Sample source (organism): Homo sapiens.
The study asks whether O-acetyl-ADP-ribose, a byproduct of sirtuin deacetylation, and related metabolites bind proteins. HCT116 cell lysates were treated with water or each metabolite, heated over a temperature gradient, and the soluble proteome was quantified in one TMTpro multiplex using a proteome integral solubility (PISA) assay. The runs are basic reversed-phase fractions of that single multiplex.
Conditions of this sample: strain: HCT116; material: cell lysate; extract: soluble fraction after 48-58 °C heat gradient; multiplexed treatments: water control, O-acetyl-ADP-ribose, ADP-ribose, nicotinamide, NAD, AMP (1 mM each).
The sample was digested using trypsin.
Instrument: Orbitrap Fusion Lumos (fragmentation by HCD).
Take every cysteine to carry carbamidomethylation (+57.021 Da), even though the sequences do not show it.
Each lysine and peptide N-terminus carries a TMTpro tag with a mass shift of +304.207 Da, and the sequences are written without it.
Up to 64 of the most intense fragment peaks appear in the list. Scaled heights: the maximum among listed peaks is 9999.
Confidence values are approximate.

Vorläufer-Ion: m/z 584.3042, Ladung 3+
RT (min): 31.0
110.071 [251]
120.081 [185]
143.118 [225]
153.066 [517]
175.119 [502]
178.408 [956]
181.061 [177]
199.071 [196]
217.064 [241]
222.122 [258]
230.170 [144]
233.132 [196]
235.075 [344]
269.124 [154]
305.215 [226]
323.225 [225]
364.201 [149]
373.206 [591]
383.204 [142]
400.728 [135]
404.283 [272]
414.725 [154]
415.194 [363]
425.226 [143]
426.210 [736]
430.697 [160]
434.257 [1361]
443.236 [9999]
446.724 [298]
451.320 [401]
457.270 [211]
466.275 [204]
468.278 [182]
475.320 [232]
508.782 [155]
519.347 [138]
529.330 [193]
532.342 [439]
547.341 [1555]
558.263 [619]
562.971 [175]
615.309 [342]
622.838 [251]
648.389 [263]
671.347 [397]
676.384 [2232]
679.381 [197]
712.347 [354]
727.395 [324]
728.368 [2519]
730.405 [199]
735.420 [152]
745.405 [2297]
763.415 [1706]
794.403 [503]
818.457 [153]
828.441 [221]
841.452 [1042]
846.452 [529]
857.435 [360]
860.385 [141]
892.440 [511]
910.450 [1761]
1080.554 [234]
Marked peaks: y1+ +R (175.12), y4+ +PGN (443.24), y4++ (222.12), y5+ +D (558.26), y6+ +I (671.35), y7+ +G (728.37), y8+ +I (841.45), b1+ +E (434.26), b2+ +L (547.34), b3+ +E (676.38), b4+ +S (763.42), b5+ +M[+15.9949] (910.45), b7+ +IG (1080.55), y4-H2O+ (425.23), y4-NH3+ (426.21), b2-H2O+ (529.33), b4-H2O+ (745.41), b5-CH4SO+ (846.45), b5-H2O+ (892.44), a2+ (519.35), a3+ (648.39), a4+ (735.42), parent-CH4SO+++ (562.97), int SM[+15.9949]-H2O (217.06), int SM[+15.9949] (235.08), int PGN (269.12), tag ion (305.22)
Putative IDs:
1. ELESM[+15.9949]IGIDPGNR	99%
Modified residues: oxidation on M5; Precursor mass error: +0.9 ppm; Share of listed intensity explained: 75%; Backbone bonds with an ion: 10 of 12; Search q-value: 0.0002; Protein: D-glutamate cyclase, mitochondrial (DGLUCY, Q7Z3D6); Organism: Homo sapiens; Residues the ladder does not order: P10-N12